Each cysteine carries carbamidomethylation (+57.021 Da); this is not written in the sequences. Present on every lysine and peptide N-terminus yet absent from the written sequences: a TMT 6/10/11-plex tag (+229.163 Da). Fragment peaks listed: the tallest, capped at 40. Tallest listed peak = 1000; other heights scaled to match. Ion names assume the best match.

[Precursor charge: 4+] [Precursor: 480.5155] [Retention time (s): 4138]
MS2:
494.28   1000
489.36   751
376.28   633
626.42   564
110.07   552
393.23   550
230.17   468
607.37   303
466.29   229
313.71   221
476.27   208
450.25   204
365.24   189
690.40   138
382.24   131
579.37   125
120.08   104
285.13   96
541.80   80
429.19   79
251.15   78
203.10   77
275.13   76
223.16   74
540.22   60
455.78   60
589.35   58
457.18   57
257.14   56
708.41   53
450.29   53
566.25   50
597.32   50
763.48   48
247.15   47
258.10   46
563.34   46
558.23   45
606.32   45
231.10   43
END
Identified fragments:
mz,ion
110.07,imm(H)
120.08,imm(F)
203.10,internal TE-CO
223.16,internal HL-CO
230.17,intact tag
231.10,internal TE
251.15,internal HL
257.14,internal FH-CO
275.13,internal HH
285.13,internal FH
313.71,y3^2+
365.24,a1
376.28,y1
382.24,y4^2+
393.23,b1
455.78,y5^2+
457.18,internal GDFH
466.29,a2
476.27,b2-H2O
489.36,y2
494.28,b2
541.80,y7^2+
579.37,a3
589.35,b3-H2O
597.32,y8-H2O^2+
606.32,y8^2+
607.37,b3
626.42,y3
690.40,b4-H2O
708.41,b4
763.48,y4
Leading candidate: YTLTEGDFHHLK
How sure: 0.99
Theoretical neutral mass: 1918.0354 Da
Intensity explained: 92%
Backbone bonds with an ion: 10 of 11
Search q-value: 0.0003
From protein: Voltage-dependent calcium channel beta subunit-associated regulatory protein (Cbarp, Q66L44)
Protein positions: 149-160
Precursor neutral mass: 1918.033 Da

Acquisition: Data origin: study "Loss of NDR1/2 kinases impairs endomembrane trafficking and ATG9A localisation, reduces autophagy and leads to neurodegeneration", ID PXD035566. Origin (species): Mus musculus. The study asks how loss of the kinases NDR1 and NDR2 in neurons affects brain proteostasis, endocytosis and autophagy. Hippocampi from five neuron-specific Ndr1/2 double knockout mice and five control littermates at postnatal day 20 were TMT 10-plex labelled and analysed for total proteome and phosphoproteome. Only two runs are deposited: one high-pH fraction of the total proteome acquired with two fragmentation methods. Sample details: strain: C57BL/6J background; material: hippocampus; time: postnatal day 20; extract: total proteome (phospho-enrichment flow-through), high-pH reversed-phase fraction; tmt mix: 5 control and 5 Ndr1/2 double knockout hippocampi; fraction: high-pH fraction 4. Digested with trypsin. Peptides were fragmented with HCD and the spectra were recorded on Orbitrap Eclipse.